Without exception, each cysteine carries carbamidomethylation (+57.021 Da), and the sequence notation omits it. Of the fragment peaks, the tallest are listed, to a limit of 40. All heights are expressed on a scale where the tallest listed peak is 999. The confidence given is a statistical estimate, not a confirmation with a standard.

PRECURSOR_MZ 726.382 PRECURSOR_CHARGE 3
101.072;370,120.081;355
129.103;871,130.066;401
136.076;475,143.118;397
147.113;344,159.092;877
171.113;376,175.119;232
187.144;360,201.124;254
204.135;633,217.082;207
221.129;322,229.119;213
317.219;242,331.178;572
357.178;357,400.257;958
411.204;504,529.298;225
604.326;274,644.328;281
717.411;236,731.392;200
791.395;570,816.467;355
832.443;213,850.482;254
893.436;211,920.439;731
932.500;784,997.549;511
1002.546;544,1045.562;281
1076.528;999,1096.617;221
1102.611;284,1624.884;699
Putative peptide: VASLKPGYWVGVEFDEPVGK
Confidence in the match: 99%
Formula: C103H153N23O29
Calculated monoisotopic mass: 2176.1205 Da
Matched intensity: 55%
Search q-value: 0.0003
From protein: Tubulin-specific chaperone, putative (Tb10.61.2930, Q388K4)
Organism: Trypanosoma brucei
Residues the ladder does not order: V1-A2, S3-Y8, G11-V12, P17-V18
Fragment matches: 147.113 [y1], 204.135 [y2], 400.257 [y4], 529.298 [y5], 644.328 [y6], 791.395 [y7], 920.439 [y8], 1076.528 [y10], 171.113 [b2], 816.467 [b8], 1002.546 [b9], 129.103 [y1-H2O], 143.118 [a2], 201.124 [int SL], 229.119 [int VE], 120.081 [Imm-F], 136.076 [Imm-Y], 159.092 [Imm-W]

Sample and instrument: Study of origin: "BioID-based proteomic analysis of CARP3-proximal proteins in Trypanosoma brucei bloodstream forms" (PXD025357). Sampled organism(s): Trypanosoma brucei. Conditions of this sample: material: cells; time: bloodstream form. Proteins were digested with trypsin. Mass spectrometer used: Q Exactive. Peaks come from MaxQuant's processed lists, in which most multiply charged fragments are given as 1+.